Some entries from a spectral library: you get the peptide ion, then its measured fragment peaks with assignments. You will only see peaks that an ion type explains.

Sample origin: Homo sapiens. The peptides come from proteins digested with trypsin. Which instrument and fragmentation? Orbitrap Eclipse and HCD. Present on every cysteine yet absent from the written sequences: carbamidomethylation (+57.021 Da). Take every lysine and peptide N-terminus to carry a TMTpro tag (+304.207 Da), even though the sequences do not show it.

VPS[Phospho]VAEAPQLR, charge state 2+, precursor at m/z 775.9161
<pre>
158.092 [22] "y1-NH3"
175.118 [139] "y1"
201.086 [21] "int. AE"
226.118 [122] "int. PQ"
271.176 [24] "y2-NH3"
288.202 [27] "y2"
305.214 [234] "intact tag"
339.202 [59] "int. PQL"
376.287 [399] "a1"
404.282 [735] "b1"
496.286 [188] "y4-NH3"
513.313 [137] "y4"
567.323 [41] "y5-NH3"
570.356 [44] "b3-H3PO4"
584.350 [382] "y5"
669.424 [35] "b4-H3PO4"
713.391 [39] "y6"
726.927 [480] "precursor-H3PO4²⁺"
784.428 [69] "y7"
869.502 [39] "b6-H3PO4"
883.496 [79] "y8"
940.539 [48] "b7-H3PO4"
952.517 [34] "y9-H3PO4"
1049.569 [1000] "y10-H3PO4"
</pre>
Estimated confidence: 99%

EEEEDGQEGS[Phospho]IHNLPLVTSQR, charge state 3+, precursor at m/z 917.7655
<pre>
110.071 [292] "H immonium"
175.118 [138] "y1"
183.149 [47] "int. LP-CO"
211.144 [92] "int. LP"
252.109 [152] "int. HN"
286.151 [54] "y2-NH3"
305.214 [43] "intact tag"
310.212 [69] "int. PLV"
365.192 [77] "int. IHN"
390.209 [86] "y3"
411.259 [39] "int. PLVT"
434.256 [131] "b1"
491.256 [198] "y4"
563.299 [136] "b2"
582.827 [38] "y10²⁺"
590.325 [104] "y5"
692.341 [154] "b3"
703.408 [57] "y6"
783.438 [65] "y7-NH3"
800.460 [1000] "y7"
813.863 [96] "b12-H3PO4²⁺"
814.364 [106] "b12-H3PO4²⁺ iso1"
821.383 [160] "b4"
870.883 [99] "b13-H3PO4²⁺"
871.385 [179] "b13-H3PO4²⁺ iso1"
913.543 [283] "y8"
936.410 [277] "b5"
993.432 [87] "b6"
1010.562 [54] "y9-NH3"
1027.587 [375] "y9"
1093.496 [45] "a7"
1121.489 [148] "b7"
1164.644 [169] "y10"
1165.647 [194] "y10 iso1"
1250.532 [86] "b8"
1376.574 [81] "b10-H3PO4"
1403.771 [60] "y13-H3PO4"
1404.775 [85] "y13-H3PO4 iso1"
1489.658 [57] "b11-H3PO4"
1490.660 [61] "b11-H3PO4 iso1"
</pre>
Estimated confidence: 99%

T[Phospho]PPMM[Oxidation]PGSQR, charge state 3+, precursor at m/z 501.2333
<pre>
158.092 [20] "y1-NH3"
175.118 [107] "y1"
242.112 [23] "int. PGS"
272.644 [85] "y5²⁺"
286.150 [35] "y2-NH3"
303.176 [28] "y2"
305.213 [51] "intact tag"
370.171 [44] "int. PGSQ"
390.208 [39] "y3"
430.203 [25] "y4-NH3"
447.230 [126] "y4"
485.303 [292] "b2-H3PO4"
486.227 [111] "b1"
526.272 [27] "y5-H2O"
527.255 [123] "y5-NH3"
544.282 [1000] "y5"
583.280 [67] "b2"
627.318 [189] "y6-CH4SO"
691.316 [74] "y6"
713.395 [122] "b4-H3PO4"
758.358 [98] "y7-CH4SO"
811.372 [45] "b4"
822.356 [28] "y7"
855.411 [82] "y8-CH4SO"
</pre>
Estimated confidence: 99%

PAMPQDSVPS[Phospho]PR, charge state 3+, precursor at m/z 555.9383
<pre>
175.118 [70] "y1"
198.123 [66] "int. PQ-CO"
226.118 [204] "int. PQ"
244.092 [28] "int. QD"
254.161 [19] "y2-H2O"
255.145 [36] "y2-NH3"
268.614 [24] "y4²⁺"
272.171 [351] "y2"
305.214 [150] "intact tag"
341.145 [168] "int. PQD"
341.192 [24] "y3-H3PO4"
374.272 [25] "a1"
428.176 [42] "int. PQDS"
438.245 [607] "y4-H3PO4"
445.309 [255] "a2"
473.304 [1000] "b2"
482.745 [40] "y9-H3PO4²⁺"
536.221 [63] "y4"
537.313 [32] "y5-H3PO4"
576.349 [176] "a3"
604.344 [553] "b3"
624.345 [184] "y6-H3PO4"
739.371 [212] "y7-H3PO4"
837.347 [26] "y7"
867.428 [67] "y8-H3PO4"
964.480 [66] "y9-H3PO4"
</pre>
Estimated confidence: 99%

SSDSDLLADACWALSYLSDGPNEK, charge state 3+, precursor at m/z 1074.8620
<pre>
159.091 [471] "W immonium"
300.155 [184] "int. LAD"
451.320 [370] "y1"
580.361 [249] "y2"
791.459 [302] "y4"
796.364 [1000] "b5"
848.479 [667] "y5"
909.446 [885] "b6"
963.504 [177] "y6"
1022.530 [729] "b7"
1050.537 [514] "y7"
1093.567 [335] "b8"
1163.616 [181] "y8"
1208.591 [391] "b9"
1279.634 [295] "b10"
1413.713 [222] "y10"
1439.668 [210] "b11"
</pre>
Estimated confidence: 99%